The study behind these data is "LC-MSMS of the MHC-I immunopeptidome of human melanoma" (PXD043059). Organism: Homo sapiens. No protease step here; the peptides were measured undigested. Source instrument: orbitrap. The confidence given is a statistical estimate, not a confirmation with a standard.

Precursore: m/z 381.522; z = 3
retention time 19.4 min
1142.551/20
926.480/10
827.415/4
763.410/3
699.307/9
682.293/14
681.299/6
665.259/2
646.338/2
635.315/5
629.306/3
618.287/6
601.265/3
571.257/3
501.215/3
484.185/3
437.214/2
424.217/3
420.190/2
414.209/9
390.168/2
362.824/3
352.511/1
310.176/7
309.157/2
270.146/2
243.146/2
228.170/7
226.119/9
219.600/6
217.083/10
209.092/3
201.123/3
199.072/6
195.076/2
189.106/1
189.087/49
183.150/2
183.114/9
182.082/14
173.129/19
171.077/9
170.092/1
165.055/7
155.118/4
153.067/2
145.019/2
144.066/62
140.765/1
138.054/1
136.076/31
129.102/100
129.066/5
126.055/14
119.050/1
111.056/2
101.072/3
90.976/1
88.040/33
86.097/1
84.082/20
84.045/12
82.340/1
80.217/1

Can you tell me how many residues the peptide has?
The peptide is 9 residues long.

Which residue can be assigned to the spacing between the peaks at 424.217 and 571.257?
Observed difference: 147.040. Matching residue: methionine (M) with oxidation. Residue mass: 147.035.

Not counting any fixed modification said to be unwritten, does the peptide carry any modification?
Yes, the peptide has oxidation on M6.

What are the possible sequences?
1) DTVKQM(ox)NKY (prob. 99%)

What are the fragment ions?
- y1, 182.08
- y2, 310.18
- y3, 424.22
- y4, 571.26
- y6, 827.42
- y6 2+, 414.21
- y7, 926.48
- b2, 217.08
- y5-CH4SO, 635.32
- y5-NH3, 682.29
- y6-CH4SO, 763.41
- b2-H2O, 199.07
- a1, 88.04
- a2, 189.09
- prec, 1142.55
- imm(Q-NH3), 84.05
- imm(K-NH3), 84.08
- imm(Q), 101.07
- imm(Y), 136.08

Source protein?
BOS complex subunit NOMO1 (NOMO1, Q15155), residues 421 to 429 (not unique: other genes encoding it, 2).

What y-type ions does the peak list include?
y1, y2, y3, y4, y6 and y7.

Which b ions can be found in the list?
b2.

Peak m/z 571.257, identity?
The ion observed at m/z 571.257 is y4. It represents the last 4 residues (MNKY), charge 1+.